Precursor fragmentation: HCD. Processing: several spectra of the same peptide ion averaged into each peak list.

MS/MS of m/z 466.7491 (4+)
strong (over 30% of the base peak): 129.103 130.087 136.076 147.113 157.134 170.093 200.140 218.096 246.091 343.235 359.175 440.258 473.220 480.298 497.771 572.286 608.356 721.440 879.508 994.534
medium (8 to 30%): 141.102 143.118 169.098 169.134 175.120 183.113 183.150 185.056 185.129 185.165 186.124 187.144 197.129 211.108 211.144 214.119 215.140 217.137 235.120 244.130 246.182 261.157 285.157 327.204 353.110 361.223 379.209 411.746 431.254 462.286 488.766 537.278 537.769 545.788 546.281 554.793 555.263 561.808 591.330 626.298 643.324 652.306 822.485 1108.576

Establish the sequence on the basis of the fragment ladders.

Since the precursor at m/z 466.7491 has charge 4+, its neutral mass is 1862.967 Da.

y ladder, read from the C-terminal end, beginning with water plus a proton (19.018):
y1 147.113: +128.095 = K
y2 246.182: +99.069 = V
y3 343.235: +97.053 = P
y4 480.298: +137.063 = H
y5 608.356: +128.058 = Q
y6 721.440: +113.084 = L/I
y7 822.485: +101.045 = T
y8 879.508: +57.023 = G
y9 994.534: +115.026 = tentatively D
y10 1108.576: +114.042 = N
Between the last y ion and the whole peptide (MH+): 755.40 = an open gap

From the N-terminus, the b series, with one proton (1.007) as its origin:
b2 246.091: +245.084 = possibly M + N (order not shown)
b3 359.175: +113.084 = L/I
b4 473.220: +114.045 = N
b5 572.286: +99.066 = V
b6 643.324: +71.038 = A

Between the cleavages of b 643.324 and y 1108.576, by the precursor mass: 113.08 = L/I

Reading, N- to C-terminus: {245.084}LNVALN{115.026}GTLQHPVK (unresolved stretches are given as masses). Any L could be I.

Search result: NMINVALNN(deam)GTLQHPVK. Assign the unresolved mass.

245.084 = NM (calculated 245.083)
115.026 = N(deam) (calculated 115.027)
Whole peptide: calculated 1862.967 Da, measured 1862.967.

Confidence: 0.99
Peak labels: y1-18 (129.10), y1-17 (130.09), y1 (147.11), internal AL-28 (157.13), internal PV-28 (169.13), internal AL (185.13), internal NV-28 (186.12), internal TL-28 (187.14), internal PV (197.13), internal NV (214.12), internal TL (215.14), a2 (218.10), internal HP (235.12), b2 (246.09), y2 (246.18), internal NVA (285.16), internal INV (327.20), y3 (343.24), b3 (359.18), y6^2 (361.22), internal LQH (379.21), y7^2 (411.75), y8-18^2 (431.25), y8^2 (440.26), y4-18 (462.29), b4 (473.22), y4 (480.30), y9-18^2 (488.77), y9^2 (497.77), y10-18^2 (545.79), y10-17^2 (546.28), y10^2 (554.79), b5-17 (555.26), b5 (572.29), y5-17 (591.33), y5 (608.36), b6-17 (626.30), b6 (643.32), y6 (721.44), y7 (822.49), y8 (879.51), y9 (994.53), y10 (1108.58)